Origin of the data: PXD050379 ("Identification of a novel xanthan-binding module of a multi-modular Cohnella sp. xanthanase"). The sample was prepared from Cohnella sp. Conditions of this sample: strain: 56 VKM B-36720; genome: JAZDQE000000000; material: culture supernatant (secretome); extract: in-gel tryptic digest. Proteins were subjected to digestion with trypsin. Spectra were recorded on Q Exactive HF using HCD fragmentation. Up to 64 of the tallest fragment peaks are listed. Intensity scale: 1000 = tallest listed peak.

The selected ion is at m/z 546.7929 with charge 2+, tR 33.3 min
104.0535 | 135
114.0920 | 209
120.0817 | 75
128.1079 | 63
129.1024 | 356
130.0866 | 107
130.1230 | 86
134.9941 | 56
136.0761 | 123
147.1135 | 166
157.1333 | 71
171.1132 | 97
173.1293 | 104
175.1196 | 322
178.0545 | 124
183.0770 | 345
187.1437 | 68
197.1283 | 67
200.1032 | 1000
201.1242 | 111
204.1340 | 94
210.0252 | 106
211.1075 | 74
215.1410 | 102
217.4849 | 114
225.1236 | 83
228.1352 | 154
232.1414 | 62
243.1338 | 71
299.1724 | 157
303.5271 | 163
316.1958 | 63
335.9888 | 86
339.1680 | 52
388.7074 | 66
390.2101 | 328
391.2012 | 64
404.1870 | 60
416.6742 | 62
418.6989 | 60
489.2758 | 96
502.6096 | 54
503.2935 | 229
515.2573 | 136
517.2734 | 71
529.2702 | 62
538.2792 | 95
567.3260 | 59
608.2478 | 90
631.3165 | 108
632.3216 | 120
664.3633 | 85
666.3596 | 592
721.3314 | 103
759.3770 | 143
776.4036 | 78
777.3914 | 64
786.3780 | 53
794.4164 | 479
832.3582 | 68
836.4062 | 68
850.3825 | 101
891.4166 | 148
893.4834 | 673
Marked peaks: 136.08 (imm(Y)); 171.11 (int. IG); 175.12 (y(1)); 183.08 (b(2)-NH3); 200.10 (b(2)); 228.14 (int. QV); 232.14 (y(2)); 299.17 (b(3)); 388.71 (y(7)-H2O 2+); 390.21 (y(4)); 391.20 (int. VQY); 503.29 (y(5)); 538.28 (precursor-NH3 2+); 666.36 (y(6)); 776.40 (y(7)-H2O); 777.39 (y(7)-NH3); 794.42 (y(7)); 893.48 (y(8))
Candidates:
1. AQVQYIGTGR | 65%
2. AQVQYLGTGR | 35%
The I/L forms fit the peaks equally well.
Measured neutral mass: 1091.571 Da
Likely also present: VTMQNLNDR, 2+, precursor 545.77. Ions: 201.12 (b(2)); 404.19 (y(3)); 517.27 (y(4)); 631.32 (y(5)); 759.38 (y(6))